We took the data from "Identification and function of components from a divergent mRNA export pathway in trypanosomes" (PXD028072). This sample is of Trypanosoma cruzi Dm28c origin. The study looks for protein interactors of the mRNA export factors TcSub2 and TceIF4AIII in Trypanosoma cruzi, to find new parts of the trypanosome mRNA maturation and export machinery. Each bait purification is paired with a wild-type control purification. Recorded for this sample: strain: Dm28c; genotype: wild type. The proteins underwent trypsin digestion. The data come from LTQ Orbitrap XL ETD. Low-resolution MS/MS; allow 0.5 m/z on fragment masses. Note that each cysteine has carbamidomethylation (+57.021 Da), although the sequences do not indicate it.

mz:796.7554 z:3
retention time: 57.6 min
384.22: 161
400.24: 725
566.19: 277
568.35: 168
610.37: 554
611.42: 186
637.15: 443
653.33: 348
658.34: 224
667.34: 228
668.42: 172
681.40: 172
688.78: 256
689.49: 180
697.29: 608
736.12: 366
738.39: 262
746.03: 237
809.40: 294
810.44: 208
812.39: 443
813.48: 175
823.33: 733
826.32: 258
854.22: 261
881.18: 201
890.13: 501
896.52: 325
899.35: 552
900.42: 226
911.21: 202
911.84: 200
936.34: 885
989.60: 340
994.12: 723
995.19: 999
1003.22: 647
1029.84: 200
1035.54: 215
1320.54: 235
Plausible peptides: {"ALQAPDAAASPAALGAISDSPLPQR": "probable"}
Modified residues: none | Theoretical neutral mass: 2387.2445 Da | Error: -0.0 ppm | Explained intensity: 56% | Protein match: Peroxisome assembly protein (TCDM_05315, V5BED1) | Location: 122-146 | Protein's organism: Trypanosoma cruzi | Measured neutral mass: 2387.244 Da
Peaks accounted for: 384.22: b4 | 400.24: y3 | 568.35: b13 2+ or a6 | 610.37: y5 | 611.42: y5 isotope | 653.33: b15 2+ | 667.34: b7 | 688.78: b16 2+ | 697.29: y6 | 738.39: b8 | 809.40: b9 | 812.39: y7 | 813.48: y7 isotope | 826.32: y17 2+ | 881.18: b20-H2O 2+ | 890.13: b20 2+ | 896.52: b10 | 899.35: y8 | 900.42: y8 isotope | 995.19: b22 2+ | 1003.22: y21 2+